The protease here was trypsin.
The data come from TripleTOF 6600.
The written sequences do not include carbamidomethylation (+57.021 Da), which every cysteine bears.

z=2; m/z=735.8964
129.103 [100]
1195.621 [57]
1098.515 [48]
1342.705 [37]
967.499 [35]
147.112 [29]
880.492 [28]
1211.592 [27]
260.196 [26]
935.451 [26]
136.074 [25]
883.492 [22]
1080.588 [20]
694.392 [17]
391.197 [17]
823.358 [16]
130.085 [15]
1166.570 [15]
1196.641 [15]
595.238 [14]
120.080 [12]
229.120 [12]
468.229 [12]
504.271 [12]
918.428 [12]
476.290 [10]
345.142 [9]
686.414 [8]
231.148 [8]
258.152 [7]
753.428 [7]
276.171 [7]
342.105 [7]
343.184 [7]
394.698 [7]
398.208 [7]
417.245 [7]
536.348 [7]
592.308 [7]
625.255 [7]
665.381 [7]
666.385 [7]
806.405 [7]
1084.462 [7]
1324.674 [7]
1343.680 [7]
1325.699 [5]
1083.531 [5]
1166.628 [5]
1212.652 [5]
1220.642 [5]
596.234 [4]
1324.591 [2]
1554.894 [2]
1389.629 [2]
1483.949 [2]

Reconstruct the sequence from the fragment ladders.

Precursor (2+) at m/z 735.8964: neutral mass 1469.778 Da.

y series (read from the C-terminus; start 19.018, water plus a proton):
y1 147.112: +128.094 = K
y2 260.196: +113.084 = L/I
y4 536.348: +276.152 = a gap (could be L/I + Y, in either order)
y5 665.381: +129.033 = E
y 967.499: +302.118 = a stretch that the mass alone does not identify
y 1080.588: +113.089 = L/I
y 1195.621: +115.033 = D
y 1342.705: +147.084 = F
MH+ - last y ion: 128.08 = K

Beginning at a proton (1.007), read the b ions from the N-terminus:
b2 276.171: +275.164 = a gap (could be F + K, in either order)
b3 391.197: +115.026 = D
b 806.405: +415.208 = a stretch that the mass alone does not identify
b 935.451: +129.046 = E
b 1098.515: +163.064 = Y
b 1211.592: +113.077 = L/I
b 1324.674: +113.082 = L/I
Last b ion to MH+ minus water: 128.10 = K

Together the steps give KFDL<gap 302.118>EYLLK, with each open stretch written as its mass. L is written for L/I.

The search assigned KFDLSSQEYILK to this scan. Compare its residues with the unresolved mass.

SSQ accounts for the 302.118 gap (calc. 302.123).
Its calculated mass is 1469.777 Da, and the precursor gives 1469.778.

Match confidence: 0.99
Ions assigned:
120.080  immonium F
129.103  y1-H2O
130.085  y1-NH3
136.074  immonium Y
147.112  y1
229.120  DL internal
260.196  y2
276.171  b2
345.142  SQE internal
391.197  b3
394.698  b7-H2O^2
468.229  b8^2
536.348  y4
665.381  y5
806.405  b7
880.492  y7
918.428  b8-NH3
935.451  b8
967.499  y8
1080.588  y9
1098.515  b9
1195.621  y10
1211.592  b10
1324.674  b11
1342.705  y11